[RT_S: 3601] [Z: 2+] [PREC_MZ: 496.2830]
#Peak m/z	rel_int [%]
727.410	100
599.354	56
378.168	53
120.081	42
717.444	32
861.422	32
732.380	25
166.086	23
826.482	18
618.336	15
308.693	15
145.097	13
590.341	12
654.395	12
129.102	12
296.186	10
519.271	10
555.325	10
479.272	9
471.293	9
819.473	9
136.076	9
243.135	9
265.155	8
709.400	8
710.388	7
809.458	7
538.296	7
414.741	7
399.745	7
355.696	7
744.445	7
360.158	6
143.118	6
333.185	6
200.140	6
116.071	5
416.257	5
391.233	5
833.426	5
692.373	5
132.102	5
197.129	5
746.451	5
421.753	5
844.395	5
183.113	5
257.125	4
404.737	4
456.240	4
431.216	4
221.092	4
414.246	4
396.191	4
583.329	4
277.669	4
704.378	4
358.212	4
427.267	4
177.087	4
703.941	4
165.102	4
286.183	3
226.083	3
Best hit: TAKGIQQVF
Reliability: 0.99
Modifications: none | Chemical formula: C45H74N12O13 | Matched intensity: 44% | Backbone bonds with an ion: 6 of 8 | Protein: GTPase IMAP family member 8 (GIMAP8, Q8ND71) | Position in protein: 113-121 | Measured neutral mass: 990.551 Da | Order not shown by the fragments: T1-A2, K3-G4
Peak assignments: 727.41 (b7), 599.35 (b6), 120.08 (Imm-F), 166.09 (y1), 826.48 (b8), 145.10 (a2), 471.29 (b5), 819.47 (y7), 265.16 (y2), 709.40 (b7-H2O), 710.39 (b7-NH3), 809.46 (b8-NH3), 355.70 (b7-NH3++), 200.14 (AK internal), 257.13 (QQ internal), 404.74 (b8-H2O++), 358.21 (b4), 427.27 (KGIQ internal)

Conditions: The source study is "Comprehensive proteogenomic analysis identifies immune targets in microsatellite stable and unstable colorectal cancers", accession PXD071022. The sample originates from Homo sapiens. Experimental condition: material: primary tumor tissue (colon); clinical group: colorectal adenocarcinoma; extract: HLA class I peptides (W6/32 immunoprecipitation). The workflow contained no protease digestion step. These spectra were measured on Orbitrap Ascend.